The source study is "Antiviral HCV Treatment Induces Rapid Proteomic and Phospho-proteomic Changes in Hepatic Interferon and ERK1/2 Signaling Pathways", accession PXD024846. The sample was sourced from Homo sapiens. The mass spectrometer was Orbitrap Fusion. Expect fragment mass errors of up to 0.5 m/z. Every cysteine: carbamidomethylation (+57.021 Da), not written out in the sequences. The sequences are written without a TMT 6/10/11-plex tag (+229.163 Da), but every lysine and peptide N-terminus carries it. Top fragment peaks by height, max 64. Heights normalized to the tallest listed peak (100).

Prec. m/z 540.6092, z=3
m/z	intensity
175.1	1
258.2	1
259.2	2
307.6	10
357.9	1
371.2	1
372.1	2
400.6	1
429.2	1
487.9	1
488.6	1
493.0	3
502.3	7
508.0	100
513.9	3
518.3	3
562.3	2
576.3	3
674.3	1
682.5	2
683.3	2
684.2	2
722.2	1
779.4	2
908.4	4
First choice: RLDEGGFFLT[Phospho]R - almost certain, 99%
Elemental formula: C67[13C]4H112N18[15N]O22P
Mass error: -0.8 ppm
Observed mass: 1618.806 Da
Matched peaks: 307.6 [b3++] | 508.0 [p-H3PO4+++] | 518.3 [y4-H3PO4+] | 576.3 [b8++] | 779.4 [y7-H3PO4+] | 908.4 [y8-H3PO4+]